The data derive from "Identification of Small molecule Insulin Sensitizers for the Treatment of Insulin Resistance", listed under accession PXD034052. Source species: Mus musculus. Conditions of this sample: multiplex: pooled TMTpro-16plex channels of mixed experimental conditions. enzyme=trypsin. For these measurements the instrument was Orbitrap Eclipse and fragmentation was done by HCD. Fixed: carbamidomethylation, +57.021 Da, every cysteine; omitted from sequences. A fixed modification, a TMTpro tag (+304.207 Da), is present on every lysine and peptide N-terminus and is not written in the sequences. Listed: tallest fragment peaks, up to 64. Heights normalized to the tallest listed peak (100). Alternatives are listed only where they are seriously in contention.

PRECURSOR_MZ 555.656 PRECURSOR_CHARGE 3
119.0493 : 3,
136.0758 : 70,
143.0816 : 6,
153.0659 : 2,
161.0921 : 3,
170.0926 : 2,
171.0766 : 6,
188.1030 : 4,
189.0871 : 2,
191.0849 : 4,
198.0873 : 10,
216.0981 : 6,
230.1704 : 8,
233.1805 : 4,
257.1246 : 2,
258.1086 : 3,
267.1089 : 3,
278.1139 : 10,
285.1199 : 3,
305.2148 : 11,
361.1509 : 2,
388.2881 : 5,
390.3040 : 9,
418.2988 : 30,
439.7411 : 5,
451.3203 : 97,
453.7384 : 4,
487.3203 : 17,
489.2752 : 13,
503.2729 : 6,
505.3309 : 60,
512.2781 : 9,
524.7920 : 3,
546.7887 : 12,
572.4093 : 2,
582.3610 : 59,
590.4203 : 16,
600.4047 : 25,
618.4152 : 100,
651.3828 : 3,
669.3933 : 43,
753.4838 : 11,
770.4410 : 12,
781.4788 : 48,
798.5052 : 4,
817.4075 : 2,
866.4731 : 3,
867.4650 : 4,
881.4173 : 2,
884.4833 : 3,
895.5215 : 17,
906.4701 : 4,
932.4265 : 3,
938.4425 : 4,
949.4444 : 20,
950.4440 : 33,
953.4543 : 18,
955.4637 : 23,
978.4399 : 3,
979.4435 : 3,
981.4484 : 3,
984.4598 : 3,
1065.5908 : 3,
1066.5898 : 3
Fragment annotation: {"y1": 451.3203, "y2": 582.3610, "y3": 669.3933, "y4": 770.4410, "y5": 884.4833, "b1": 418.2988, "b2": 505.3309, "b3": 618.4152, "b4": 781.4788, "b5": 895.5215, "y3-H2O": 651.3828, "y5-H2O": 866.4731, "y5-NH3": 867.4650, "b2-H2O": 487.3203, "b3-H2O": 600.4047, "b7-H2O": 1065.5908, "a1": 390.3040, "a3": 590.4203, "a4": 753.4838, "internal-TS-CO": 161.0921, "internal-TS-H2O": 171.0766, "internal-NT-CO": 188.1030, "internal-TS": 189.0871, "internal-NT-H2O": 198.0873, "internal-NT": 216.0981, "internal-YN": 278.1139, "imm Y": 136.0758, "intact tag": 305.2148, "b7-H2O+i": 1066.5898}
Possible peptides:
- ISLYNTSMK: secure
PTMs: only the fixed ones; Monoisotopic mass: 1663.9464 Da; Bonds covered: 8 of 8; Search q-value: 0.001; Source protein: ER lumen protein-retaining receptor 2 (Kdelr2, Q9CQM2); Taxon: Mus musculus; Observed mass: 1663.946 Da; Cleavage: one end was not made by the enzyme; Stretches of unproven order: none